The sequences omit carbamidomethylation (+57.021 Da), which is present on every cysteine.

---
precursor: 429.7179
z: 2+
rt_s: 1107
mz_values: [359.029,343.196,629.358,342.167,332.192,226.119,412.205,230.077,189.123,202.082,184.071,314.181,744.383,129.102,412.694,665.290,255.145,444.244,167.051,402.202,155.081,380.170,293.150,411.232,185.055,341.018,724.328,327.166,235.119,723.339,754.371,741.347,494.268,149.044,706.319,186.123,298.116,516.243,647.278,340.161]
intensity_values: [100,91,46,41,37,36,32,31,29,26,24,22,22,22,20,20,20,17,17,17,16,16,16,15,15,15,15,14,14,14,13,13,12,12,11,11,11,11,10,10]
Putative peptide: NDGKTPGAV
Match confidence: 0.99
Elemental formula: C35H59N11O14
Monoisotopic mass: 857.4243 Da
Precursor error: -3.5 ppm
Bonds covered: 6 of 8
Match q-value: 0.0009
Source protein: Lysozyme C (LYZ, P61626)
Species: Homo sapiens
Ion assignments:
189.123 → y2
202.082 → a2
226.119 → internal-PGA
230.077 → b2
327.166 → internal-TPGA
343.196 → y4
444.244 → y5
516.243 → b5
629.358 → y7
723.339 → b8-H2O
724.328 → b8-NH3
741.347 → b8
744.383 → y8

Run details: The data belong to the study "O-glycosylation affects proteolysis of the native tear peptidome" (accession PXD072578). Species of origin: Homo sapiens. No enzymatic digestion preceded the measurement of these peptides. Instrument: Orbitrap Eclipse, HCD.